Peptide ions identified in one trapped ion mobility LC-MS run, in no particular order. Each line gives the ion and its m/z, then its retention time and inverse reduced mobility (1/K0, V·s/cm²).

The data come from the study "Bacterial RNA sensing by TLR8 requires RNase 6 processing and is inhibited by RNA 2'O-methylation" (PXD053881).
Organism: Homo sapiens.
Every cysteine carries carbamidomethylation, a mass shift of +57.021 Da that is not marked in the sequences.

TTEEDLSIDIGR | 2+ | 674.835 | 50.4 min | 0.950
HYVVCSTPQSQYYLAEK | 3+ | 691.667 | 39.9 min | 0.888
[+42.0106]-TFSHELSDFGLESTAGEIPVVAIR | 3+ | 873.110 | 87.9 min | 0.959
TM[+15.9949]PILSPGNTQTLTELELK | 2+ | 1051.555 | 75.4 min | 1.224
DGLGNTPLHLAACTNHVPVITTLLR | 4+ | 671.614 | 81.7 min | 0.926
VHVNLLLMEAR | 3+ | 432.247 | 58.2 min | 0.755
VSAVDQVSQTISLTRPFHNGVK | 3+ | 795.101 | 65.1 min | 0.981
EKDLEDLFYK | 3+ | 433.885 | 56.3 min | 0.754
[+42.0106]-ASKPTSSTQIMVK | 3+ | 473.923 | 36.0 min | 0.786
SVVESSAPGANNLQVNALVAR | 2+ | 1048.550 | 61.9 min | 1.215
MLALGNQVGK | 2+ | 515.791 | 32.7 min | 0.833
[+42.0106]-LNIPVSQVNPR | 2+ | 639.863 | 58.0 min | 0.942
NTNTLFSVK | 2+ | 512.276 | 35.8 min | 0.831
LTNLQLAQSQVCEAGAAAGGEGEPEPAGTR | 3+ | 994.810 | 61.7 min | 1.168
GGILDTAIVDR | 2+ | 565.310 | 56.7 min | 0.910
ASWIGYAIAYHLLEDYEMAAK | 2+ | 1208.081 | 94.3 min | 1.372
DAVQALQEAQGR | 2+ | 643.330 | 35.5 min | 0.917
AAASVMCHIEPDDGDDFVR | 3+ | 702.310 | 66.8 min | 0.868
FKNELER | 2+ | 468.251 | 8.7 min | 0.813
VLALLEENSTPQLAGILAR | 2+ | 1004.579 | 86.1 min | 1.200
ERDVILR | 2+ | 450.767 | 10.6 min | 0.805
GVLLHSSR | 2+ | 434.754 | 7.4 min | 0.812
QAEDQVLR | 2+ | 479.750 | 11.4 min | 0.796
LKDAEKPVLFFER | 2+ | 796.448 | 46.8 min | 1.052
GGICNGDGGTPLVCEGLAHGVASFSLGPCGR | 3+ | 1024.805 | 78.0 min | 1.011
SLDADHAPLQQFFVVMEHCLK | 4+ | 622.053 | 88.0 min | 0.884
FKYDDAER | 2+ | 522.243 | 9.6 min | 0.855
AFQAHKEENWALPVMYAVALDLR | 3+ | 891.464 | 87.1 min | 0.992
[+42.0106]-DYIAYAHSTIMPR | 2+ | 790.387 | 63.2 min | 1.083
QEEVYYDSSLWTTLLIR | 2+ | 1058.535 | 90.1 min | 1.196
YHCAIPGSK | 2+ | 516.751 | 8.8 min | 0.825
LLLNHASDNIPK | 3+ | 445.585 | 32.3 min | 0.775
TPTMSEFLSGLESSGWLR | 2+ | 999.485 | 92.6 min | 1.142
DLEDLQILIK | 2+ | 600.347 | 81.7 min | 0.907
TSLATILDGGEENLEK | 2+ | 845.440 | 73.1 min | 1.072
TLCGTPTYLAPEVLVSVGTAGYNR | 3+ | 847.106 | 84.9 min | 1.115